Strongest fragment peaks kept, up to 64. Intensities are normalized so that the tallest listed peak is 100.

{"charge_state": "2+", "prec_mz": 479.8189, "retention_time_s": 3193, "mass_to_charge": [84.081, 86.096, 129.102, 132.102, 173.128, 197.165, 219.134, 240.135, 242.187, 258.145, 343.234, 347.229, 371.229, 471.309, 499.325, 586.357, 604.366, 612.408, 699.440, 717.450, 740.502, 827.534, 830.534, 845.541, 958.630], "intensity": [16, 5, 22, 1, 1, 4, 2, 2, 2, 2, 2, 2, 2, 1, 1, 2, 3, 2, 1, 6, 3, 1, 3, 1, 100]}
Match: KILSGLKSL
Match confidence: 0.99
Modifications: none; Monoisotopic mass: 957.6223 Da; Precursor error: +1.0 ppm; Backbone bonds with an ion: 7 of 8; Species: Homo sapiens; Order not fixed by the main ion series: S4-G5
Fragment ions:
84.081 immonium K-NH3
86.096 immonium L/I
132.102 y1+
219.134 y2+
242.187 b2+
347.229 y3+
471.309 precursor-NH3++
499.325 b5+
586.357 y6-H2O+
604.366 y6+
612.408 b6+
699.440 y7-H2O+
717.450 y7+
740.502 b7+
827.534 b8+
830.534 y8+
958.630 precursor+

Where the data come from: The analysed material came from Homo sapiens. Conditions of this sample: run type: fraction series; strain: SK-N-MC expressing HLA-A*02:01; material: cells; health: Ewing sarcoma; treatment: untreated; extract: HLA class I peptides (bb7.2 immunoprecipitation); fraction: 2. No protease step here; the peptides were measured undigested. The mass spectrometer used for acquisition was Orbitrap Fusion.